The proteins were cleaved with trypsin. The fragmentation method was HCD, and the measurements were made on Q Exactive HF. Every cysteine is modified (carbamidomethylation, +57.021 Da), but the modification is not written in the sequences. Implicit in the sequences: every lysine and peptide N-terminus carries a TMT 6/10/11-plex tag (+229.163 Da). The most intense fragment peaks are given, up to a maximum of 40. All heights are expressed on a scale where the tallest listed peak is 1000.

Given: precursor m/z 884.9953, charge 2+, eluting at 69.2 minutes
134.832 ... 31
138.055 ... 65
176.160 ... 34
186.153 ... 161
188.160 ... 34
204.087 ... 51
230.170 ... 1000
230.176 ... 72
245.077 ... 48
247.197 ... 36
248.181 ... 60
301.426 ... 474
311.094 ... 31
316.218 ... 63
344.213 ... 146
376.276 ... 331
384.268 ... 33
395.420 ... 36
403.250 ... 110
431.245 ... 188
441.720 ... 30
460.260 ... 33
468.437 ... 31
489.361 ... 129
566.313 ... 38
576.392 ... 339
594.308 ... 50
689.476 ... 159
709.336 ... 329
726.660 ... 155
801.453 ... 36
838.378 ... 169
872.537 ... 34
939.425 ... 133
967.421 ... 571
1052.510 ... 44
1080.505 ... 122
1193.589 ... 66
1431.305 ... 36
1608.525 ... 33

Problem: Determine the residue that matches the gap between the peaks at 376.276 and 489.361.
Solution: Gap of 113.085 observed, consistent with residue mass 113.084 for leucine or isoleucine (L/I).

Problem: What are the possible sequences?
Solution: NSYDEEIISLK
Confidence: 99%

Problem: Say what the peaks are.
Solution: y1+ 376.276 | y2+ 489.361 | y3+ 576.392 | y4+ 689.476 | b1+ 344.213 | b2+ 431.245 | b3+ 594.308 | b4+ 709.336 | b5+ 838.378 | b6+ 967.421 | b7+ 1080.505 | b8+ 1193.589 | a1+ 316.218 | a2+ 403.250 | a3+ 566.313 | a6+ 939.425 | a7+ 1052.510 | int. DE 245.077 | intact tag 230.170

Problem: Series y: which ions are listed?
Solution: y1, y2, y3 and y4.

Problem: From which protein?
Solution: Desmoplakin (Dsp, E9Q557), residues 1365 to 1375.

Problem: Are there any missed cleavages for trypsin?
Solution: Count: 0.